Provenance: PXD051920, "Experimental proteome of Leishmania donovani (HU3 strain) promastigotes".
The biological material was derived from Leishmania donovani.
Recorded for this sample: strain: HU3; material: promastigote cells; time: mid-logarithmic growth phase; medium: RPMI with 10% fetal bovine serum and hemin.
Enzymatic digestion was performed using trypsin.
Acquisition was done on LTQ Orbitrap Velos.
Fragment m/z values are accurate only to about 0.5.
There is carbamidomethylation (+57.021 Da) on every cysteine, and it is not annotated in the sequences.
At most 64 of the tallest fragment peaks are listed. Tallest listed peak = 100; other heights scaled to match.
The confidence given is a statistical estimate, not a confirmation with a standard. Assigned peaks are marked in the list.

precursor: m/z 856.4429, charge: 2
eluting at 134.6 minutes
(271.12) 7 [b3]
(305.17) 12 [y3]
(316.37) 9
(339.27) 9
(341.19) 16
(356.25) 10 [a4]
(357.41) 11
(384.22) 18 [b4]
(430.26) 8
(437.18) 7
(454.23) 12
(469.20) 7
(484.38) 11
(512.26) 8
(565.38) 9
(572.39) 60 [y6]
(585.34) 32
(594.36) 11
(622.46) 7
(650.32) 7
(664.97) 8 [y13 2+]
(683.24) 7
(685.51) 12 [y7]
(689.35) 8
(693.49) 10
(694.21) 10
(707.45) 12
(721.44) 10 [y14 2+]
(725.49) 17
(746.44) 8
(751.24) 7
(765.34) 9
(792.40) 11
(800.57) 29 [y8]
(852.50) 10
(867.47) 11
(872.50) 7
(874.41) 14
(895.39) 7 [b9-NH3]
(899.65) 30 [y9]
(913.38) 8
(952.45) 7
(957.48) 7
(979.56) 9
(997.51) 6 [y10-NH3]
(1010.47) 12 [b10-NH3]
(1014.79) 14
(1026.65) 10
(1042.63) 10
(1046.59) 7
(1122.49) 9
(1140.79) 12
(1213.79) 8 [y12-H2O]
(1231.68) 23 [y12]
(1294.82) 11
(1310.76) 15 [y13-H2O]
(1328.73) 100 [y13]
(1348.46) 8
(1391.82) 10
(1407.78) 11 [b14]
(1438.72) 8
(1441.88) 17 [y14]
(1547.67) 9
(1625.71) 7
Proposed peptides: {"GVNLPGCDVDLPAVSAK": 0.99}
Mods: only the fixed ones | Molecular formula: C73H122N20O25S | Monoisotopic mass: 1710.8611 Da | Mass error: +5.9 ppm | Share of listed intensity explained: 47% | Precursor neutral mass: 1710.871 Da